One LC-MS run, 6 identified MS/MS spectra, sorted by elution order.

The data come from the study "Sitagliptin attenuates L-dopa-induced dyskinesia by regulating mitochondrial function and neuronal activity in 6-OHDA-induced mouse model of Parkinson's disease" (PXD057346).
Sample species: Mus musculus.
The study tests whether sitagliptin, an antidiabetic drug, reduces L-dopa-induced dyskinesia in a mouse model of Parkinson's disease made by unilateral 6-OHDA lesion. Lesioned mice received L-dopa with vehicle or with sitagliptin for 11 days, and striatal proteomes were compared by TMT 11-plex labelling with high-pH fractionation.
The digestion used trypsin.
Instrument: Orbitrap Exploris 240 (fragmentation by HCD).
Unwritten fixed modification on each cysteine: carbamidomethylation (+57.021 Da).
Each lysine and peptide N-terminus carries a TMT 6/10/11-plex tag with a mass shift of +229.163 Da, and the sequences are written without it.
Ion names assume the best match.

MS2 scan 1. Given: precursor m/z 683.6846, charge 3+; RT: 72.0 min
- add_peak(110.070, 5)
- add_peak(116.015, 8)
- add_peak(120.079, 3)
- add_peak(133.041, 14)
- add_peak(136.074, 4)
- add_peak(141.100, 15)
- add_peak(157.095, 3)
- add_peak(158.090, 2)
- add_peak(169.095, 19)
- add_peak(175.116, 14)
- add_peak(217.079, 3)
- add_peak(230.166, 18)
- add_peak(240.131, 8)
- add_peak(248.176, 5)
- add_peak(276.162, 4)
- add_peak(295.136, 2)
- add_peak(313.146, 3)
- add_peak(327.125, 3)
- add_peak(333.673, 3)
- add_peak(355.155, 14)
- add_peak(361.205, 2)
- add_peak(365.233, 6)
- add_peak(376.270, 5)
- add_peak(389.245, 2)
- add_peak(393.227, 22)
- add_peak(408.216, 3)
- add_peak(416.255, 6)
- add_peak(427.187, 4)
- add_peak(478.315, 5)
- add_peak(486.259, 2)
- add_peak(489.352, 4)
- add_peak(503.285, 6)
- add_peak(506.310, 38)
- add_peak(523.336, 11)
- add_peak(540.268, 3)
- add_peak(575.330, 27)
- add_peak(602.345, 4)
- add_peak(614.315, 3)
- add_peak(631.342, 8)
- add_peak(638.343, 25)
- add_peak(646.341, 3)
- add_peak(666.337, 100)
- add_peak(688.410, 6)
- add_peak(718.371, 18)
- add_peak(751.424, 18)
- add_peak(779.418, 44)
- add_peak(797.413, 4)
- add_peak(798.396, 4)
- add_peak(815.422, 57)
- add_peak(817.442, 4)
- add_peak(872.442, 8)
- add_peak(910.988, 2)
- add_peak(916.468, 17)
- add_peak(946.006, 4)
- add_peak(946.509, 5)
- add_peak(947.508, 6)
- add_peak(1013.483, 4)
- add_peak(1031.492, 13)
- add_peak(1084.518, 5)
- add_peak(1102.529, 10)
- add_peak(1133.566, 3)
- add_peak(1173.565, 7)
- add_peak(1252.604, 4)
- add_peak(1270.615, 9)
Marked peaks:
- y1, 175.116
- y2, 276.162
- y3, 389.245
- y4, 503.285
- y5, 631.342
- y6, 718.371
- y7, 815.422
- y7++, 408.216
- y8, 916.468
- y9, 1031.492
- y10, 1102.529
- y11, 1173.565
- y12, 1270.615
- b1, 393.227
- b2, 506.310
- b3, 666.337
- b4, 779.418
- b6, 947.508
- b8, 1133.566
- y1-NH3, 158.090
- y4-NH3, 486.259
- y5-NH3, 614.315
- y7-H2O, 797.413
- y7-NH3, 798.396
- y9-H2O, 1013.483
- y10-H2O, 1084.518
- y12-H2O, 1252.604
- a1, 365.233
- a2, 478.315
- a3, 638.343
- a4, 751.424
- PA-CO internal, 141.100
- PA internal, 169.095
- DT internal, 217.079
- PAA internal, 240.131
- PSQ-H2O internal, 295.136
- PSQ internal, 313.146
- PAAD internal, 355.155
- PSQN internal, 427.187
- PSQNL internal, 540.268
- imm(C(cam)), 133.041
- imm(Y), 136.074
- cleaved tag, 230.166
Putative peptide: YLCIPAADTPSQNLTR
Match confidence: firm, 99%
Alternatives: none

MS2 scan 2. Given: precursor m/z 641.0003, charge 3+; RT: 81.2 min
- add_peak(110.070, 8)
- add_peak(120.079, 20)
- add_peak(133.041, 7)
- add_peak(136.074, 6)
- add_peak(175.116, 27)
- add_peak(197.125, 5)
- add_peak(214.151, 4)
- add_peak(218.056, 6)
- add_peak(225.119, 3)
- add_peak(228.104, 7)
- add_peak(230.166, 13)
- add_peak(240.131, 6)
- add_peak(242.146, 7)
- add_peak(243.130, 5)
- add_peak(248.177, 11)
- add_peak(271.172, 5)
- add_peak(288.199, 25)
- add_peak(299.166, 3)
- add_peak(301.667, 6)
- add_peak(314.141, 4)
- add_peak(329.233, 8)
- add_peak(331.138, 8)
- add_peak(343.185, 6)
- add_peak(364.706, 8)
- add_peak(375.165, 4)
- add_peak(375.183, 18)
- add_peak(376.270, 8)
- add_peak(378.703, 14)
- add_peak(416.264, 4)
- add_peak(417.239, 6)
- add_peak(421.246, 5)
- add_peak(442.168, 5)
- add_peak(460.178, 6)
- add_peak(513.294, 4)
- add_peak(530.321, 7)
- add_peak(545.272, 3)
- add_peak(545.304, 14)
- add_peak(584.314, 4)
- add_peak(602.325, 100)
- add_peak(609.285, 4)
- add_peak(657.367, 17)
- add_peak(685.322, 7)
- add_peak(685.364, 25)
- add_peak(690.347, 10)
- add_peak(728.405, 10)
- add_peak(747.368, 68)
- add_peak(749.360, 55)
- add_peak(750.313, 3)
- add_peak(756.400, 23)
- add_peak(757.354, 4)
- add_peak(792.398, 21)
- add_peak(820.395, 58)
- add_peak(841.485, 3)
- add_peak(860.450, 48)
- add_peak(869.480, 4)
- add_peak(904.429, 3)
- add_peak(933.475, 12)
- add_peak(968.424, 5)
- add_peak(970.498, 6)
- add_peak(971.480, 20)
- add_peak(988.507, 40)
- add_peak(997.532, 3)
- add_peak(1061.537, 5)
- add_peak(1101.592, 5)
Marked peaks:
- y1, 175.116
- y2, 288.199
- y3, 417.239
- y4, 530.321
- y5, 690.347
- y6, 747.368
- y7, 860.450
- y8, 988.507
- y9, 1101.592
- b1, 329.233
- b2, 416.264
- b3, 545.304
- b4, 602.325
- b5, 749.360
- b6, 820.395
- b7, 933.475
- b8, 1061.537
- y2-NH3, 271.172
- y4-NH3, 513.294
- y8-H2O, 970.498
- y8-NH3, 971.480
- b4-H2O, 584.314
- b5-CH4SO, 685.364
- b6-CH4SO, 756.400
- b7-CH4SO, 869.480
- b8-CH4SO, 997.532
- a6, 792.398
- LQ-CO internal, 214.151
- GC internal, 218.056
- LE-H2O internal, 225.119
- LQ internal, 242.146
- LE internal, 243.130
- QLG internal, 299.166
- LGC internal, 331.138
- GCLE internal, 460.178
- imm(C(cam)), 133.041
- cleaved tag, 230.166
Putative peptide: VSEGM[Oxidation]ALQLGCLELR
Match confidence: firm, 99%
Alternatives: none

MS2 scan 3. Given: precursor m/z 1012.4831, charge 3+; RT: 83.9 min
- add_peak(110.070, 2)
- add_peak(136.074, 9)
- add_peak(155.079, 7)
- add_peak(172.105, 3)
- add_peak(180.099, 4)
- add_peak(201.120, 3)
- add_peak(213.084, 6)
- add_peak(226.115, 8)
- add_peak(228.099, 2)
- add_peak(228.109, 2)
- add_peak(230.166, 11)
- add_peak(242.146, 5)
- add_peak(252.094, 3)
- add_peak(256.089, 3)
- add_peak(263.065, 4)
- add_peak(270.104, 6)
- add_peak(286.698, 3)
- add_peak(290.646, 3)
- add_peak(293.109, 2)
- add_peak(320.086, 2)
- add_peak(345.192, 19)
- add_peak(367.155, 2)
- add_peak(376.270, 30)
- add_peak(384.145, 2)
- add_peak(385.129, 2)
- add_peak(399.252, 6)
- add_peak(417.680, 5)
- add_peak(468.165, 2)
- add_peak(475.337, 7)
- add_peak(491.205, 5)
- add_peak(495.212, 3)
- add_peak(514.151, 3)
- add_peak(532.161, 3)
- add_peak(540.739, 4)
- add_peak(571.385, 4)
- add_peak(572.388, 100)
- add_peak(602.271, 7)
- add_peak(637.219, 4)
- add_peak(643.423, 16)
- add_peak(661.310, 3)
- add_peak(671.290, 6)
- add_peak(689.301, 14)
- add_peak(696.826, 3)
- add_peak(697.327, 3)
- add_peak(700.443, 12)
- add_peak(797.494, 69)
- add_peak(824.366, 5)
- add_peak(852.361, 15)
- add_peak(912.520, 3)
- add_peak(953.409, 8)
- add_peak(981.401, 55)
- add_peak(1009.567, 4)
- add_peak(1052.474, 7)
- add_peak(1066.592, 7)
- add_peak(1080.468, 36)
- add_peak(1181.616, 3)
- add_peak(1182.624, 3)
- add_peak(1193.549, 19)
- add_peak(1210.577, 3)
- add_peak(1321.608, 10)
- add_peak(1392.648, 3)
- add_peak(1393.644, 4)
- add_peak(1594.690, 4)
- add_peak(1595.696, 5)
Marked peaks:
- y1, 376.270
- y2, 475.337
- y3, 572.388
- y3++, 286.698
- y4, 643.423
- y5, 700.443
- y6, 797.494
- y6++, 399.252
- y7, 912.520
- y8, 1009.567
- y9, 1066.592
- y10, 1181.616
- b1, 345.192
- b3, 602.271
- b4, 689.301
- b5, 852.361
- b6, 981.401
- b7, 1080.468
- b8, 1193.549
- b9, 1321.608
- b10, 1392.648
- b12, 1594.690
- b4-H2O, 671.290
- a4, 661.310
- a5, 824.366
- a6, 953.409
- a7, 1052.474
- GP internal, 155.079
- PD internal, 213.084
- PGA internal, 226.115
- LQ internal, 242.146
- M[Oxidation]D internal, 263.065
- DGP internal, 270.104
- YE internal, 293.109
- M[Oxidation]DG internal, 320.086
- GPDP internal, 367.155
- DGPD internal, 385.129
- PCSYE internal, 637.219
- imm(Y), 136.074
- cleaved tag, 230.166
- y10 M+1, 1182.624
- b10 M+1, 1393.644
- b12 M+1, 1595.696
Putative peptide: DPCSYEVLQASDIM[Oxidation]DGPDPGAPVK
Match confidence: firm, 99%
Alternatives: none

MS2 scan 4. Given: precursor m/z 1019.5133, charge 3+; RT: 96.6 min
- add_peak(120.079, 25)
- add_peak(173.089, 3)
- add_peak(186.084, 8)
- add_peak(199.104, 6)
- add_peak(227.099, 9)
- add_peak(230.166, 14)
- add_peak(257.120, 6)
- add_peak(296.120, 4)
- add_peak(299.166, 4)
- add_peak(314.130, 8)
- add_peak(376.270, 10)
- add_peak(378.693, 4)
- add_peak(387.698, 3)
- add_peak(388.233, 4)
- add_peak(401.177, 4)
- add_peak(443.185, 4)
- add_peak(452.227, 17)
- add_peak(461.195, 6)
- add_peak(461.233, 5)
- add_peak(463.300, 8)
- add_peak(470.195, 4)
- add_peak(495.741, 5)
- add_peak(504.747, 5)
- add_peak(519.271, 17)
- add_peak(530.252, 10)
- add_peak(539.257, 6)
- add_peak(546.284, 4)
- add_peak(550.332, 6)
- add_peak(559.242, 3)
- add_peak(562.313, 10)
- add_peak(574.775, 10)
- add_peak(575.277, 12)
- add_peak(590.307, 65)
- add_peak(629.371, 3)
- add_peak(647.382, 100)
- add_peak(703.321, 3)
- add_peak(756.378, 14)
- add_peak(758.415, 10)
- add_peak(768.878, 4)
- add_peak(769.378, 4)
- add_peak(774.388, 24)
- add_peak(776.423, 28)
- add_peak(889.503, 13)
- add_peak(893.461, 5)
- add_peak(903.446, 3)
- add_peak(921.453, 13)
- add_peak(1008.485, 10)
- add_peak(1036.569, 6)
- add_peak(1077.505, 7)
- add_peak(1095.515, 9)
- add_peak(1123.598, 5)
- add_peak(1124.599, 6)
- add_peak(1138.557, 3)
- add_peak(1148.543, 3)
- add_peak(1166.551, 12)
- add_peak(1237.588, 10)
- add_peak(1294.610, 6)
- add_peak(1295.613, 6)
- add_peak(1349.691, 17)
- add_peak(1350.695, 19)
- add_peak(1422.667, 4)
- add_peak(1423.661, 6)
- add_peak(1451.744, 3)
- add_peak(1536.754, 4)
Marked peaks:
- y1, 376.270
- y2, 463.300
- y3, 550.332
- y4, 647.382
- y5, 776.423
- y6, 889.503
- y7, 1036.569
- y8, 1123.598
- y10, 1349.691
- b2, 388.233
- b3, 519.271
- b4, 590.307
- b6, 774.388
- b7, 921.453
- b8, 1008.485
- b9, 1095.515
- b10, 1166.551
- b11, 1237.588
- b12, 1294.610
- b13, 1422.667
- y4-H2O, 629.371
- y5-H2O, 758.415
- b6-H2O, 756.378
- b7-H2O, 903.446
- b9-H2O, 1077.505
- b10-H2O, 1148.543
- a4, 562.313
- a7, 893.461
- a10, 1138.557
- AT internal, 173.089
- GQ internal, 186.084
- TP internal, 199.104
- PE internal, 227.099
- AGQ internal, 257.120
- PES-H2O internal, 296.120
- GQL internal, 299.166
- PES internal, 314.130
- TMAP internal, 401.177
- PESF internal, 461.195
- PESFIE internal, 703.321
- imm(F), 120.079
- cleaved tag, 230.166
- y8 M+1, 1124.599
- b12 M+1, 1295.613
- y10 M+1, 1350.695
- b13 M+1, 1423.661
Putative peptide: GTMAPSFSSAAGQLATPESFIEPSSK
Match confidence: firm, 99%
Alternatives: none

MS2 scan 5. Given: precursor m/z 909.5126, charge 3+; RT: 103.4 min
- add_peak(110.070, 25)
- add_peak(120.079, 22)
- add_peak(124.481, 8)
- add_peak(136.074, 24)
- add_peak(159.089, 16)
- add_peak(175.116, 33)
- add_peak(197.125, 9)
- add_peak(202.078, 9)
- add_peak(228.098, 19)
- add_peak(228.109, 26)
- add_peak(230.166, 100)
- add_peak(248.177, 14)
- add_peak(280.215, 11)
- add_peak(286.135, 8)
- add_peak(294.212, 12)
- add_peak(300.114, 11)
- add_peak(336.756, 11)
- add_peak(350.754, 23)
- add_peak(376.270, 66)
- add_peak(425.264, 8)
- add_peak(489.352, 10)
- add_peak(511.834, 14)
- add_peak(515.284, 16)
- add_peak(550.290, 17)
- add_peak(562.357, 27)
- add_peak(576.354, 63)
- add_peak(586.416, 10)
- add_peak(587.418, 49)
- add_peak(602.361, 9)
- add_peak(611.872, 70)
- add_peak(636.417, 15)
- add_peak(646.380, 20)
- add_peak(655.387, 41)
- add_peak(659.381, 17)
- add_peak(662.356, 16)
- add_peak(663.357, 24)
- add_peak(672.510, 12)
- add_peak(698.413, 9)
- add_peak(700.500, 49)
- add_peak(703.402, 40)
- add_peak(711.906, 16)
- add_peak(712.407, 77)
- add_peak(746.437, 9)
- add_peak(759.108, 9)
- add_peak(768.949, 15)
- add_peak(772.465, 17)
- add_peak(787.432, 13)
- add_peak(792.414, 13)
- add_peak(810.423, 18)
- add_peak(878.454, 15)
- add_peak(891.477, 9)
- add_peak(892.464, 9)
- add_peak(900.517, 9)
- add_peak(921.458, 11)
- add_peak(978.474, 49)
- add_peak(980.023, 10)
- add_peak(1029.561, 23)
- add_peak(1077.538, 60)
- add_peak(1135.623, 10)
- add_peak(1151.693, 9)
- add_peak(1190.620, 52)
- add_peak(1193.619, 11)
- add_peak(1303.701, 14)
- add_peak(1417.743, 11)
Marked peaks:
- y1, 175.116
- y4, 550.290
- y6, 792.414
- y7, 921.458
- y8, 978.474
- y9, 1077.538
- y10, 1190.620
- y11, 1303.701
- y12, 1417.743
- b1, 587.418
- b1++, 294.212
- b2, 700.500
- b2++, 350.754
- b6++, 511.834
- b7, 1151.693
- b7++, 576.354
- b8++, 611.872
- b9++, 655.387
- b10++, 712.407
- b11++, 768.949
- b9-H2O++, 646.380
- b10-H2O++, 703.402
- a2, 672.510
- SN internal, 202.078
- VGE internal, 286.135
- imm(F), 120.079
- cleaved tag, 230.166
Putative peptide: KIPPGAEASNILVGELEFLDR
Match confidence: firm, 99%
Alternatives: none

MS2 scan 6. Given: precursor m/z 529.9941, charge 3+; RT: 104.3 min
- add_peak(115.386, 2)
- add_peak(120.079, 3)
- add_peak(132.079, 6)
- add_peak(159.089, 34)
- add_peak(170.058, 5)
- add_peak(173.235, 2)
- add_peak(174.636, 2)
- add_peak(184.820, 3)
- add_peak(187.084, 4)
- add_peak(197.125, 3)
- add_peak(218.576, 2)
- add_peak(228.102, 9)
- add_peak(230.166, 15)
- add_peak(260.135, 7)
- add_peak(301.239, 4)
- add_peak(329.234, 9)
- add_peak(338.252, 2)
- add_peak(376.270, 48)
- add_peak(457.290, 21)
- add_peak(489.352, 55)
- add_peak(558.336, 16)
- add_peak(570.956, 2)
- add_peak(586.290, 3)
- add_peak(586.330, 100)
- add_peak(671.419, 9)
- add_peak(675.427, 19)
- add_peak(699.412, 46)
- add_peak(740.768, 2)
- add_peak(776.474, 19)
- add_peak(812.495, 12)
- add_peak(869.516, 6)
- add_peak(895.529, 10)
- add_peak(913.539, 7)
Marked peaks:
- y1, 376.270
- y2, 489.352
- y3, 675.427
- y4, 776.474
- b1, 329.234
- b2, 457.290
- b3, 586.330
- b4, 699.412
- b5, 812.495
- b6, 913.539
- b6-H2O, 895.529
- a1, 301.239
- a3, 558.336
- a4, 671.419
- imm(W), 159.089
- cleaved tag, 230.166
Putative peptide: VQEIITWLK
Match confidence: firm, 99%
Alternatives: none